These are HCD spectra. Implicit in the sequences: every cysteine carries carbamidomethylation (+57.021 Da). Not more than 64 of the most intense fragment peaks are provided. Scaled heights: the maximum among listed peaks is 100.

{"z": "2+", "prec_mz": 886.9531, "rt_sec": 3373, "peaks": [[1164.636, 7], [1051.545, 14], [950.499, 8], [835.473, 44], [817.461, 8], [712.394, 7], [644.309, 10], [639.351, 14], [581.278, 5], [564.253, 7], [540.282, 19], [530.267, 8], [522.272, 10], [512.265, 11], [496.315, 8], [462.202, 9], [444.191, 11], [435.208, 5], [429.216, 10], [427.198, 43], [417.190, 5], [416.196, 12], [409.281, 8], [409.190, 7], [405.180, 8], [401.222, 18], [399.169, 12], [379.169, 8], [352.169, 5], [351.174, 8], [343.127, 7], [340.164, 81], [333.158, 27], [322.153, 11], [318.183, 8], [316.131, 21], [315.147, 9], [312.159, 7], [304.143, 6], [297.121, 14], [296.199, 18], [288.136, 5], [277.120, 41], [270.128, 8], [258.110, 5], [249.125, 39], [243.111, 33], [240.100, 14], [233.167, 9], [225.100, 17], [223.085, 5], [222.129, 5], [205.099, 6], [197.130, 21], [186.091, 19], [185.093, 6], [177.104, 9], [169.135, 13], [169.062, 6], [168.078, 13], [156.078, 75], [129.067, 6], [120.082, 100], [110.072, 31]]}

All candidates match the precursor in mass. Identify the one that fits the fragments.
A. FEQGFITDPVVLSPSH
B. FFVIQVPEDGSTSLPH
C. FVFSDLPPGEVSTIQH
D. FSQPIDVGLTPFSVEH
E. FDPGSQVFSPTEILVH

Chosen: A (FEQGFITDPVVLSPSH). Matches among the b and y ions: 13 for A, 1 for B, 1 for C, 1 for D and 1 for E.

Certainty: 99%
Labelled peaks: y1 = 156.078; y2 = 243.111; y3 = 340.164; y4 = 427.198; y5 = 540.282; y6 = 639.351; y8 = 835.473; y9 = 950.499; y10 = 1051.545; y11 = 1164.636; b2 = 277.120; b3 = 405.180; b4 = 462.202; y2-H2O = 225.100; y3-H2O = 322.153; y4-H2O = 409.190; y5-H2O = 522.272; y8-H2O = 817.461; b4-H2O = 444.191; a2 = 249.125; int(PV-CO) = 169.135; int(GF-CO) = 177.104; int(SP) = 185.093; int(PV) = 197.130; int(GF) = 205.099; int(EQ-H2O) = 240.100; int(EQ) = 258.110; int(PVV) = 296.199; int(DPV) = 312.159; int(GFI) = 318.183; int(QGF) = 333.158; int(PVVL) = 409.281; int(PVVLS) = 496.315; immonium H = 110.072; immonium F = 120.082